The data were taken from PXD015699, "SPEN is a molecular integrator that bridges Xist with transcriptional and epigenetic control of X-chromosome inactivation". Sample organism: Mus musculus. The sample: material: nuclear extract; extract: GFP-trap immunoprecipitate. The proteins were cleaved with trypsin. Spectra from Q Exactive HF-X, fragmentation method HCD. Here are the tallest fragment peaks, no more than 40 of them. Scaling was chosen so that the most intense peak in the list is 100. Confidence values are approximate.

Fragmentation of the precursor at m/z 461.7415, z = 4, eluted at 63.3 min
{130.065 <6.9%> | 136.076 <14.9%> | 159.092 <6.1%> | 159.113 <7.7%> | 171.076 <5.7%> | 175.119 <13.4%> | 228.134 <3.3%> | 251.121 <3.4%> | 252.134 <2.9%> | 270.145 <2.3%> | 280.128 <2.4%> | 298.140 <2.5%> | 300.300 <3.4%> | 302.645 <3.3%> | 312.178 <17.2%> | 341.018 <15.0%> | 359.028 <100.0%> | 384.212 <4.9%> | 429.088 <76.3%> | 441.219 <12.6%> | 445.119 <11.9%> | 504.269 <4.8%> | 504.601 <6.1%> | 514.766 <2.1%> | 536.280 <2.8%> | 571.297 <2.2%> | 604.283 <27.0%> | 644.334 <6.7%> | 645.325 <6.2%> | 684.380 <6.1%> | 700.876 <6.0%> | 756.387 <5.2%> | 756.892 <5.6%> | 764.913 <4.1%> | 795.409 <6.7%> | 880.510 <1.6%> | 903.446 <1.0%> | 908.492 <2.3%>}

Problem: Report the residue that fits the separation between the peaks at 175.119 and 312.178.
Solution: That is a gap of 137.059, so it matches histidine (H) (residue mass 137.059).

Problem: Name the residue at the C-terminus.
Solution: Arginine, i.e. R.

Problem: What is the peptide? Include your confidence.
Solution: ESVQILRDWLYEHR (0.99)

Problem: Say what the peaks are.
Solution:
immonium Y	136.076
immonium W	159.092
y1	175.119
b3-H2O	298.140
y4^2	302.645
y2	312.178
y3	441.219
internal LRDW	571.297
y4	604.283
y9^2	644.334
y10^2	700.876
y11-NH3^2	756.387
y11-NH3^2 isotope	756.892
y6	903.446

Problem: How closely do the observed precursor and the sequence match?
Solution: theoretical_mz=461.7417; error=-0.4 ppm.

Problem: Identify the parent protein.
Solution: Homeobox protein TGIF1 (Tgif1, P70284), residues 45 to 58.

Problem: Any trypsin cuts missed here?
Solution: Missed cleavage count: 1; located after R7.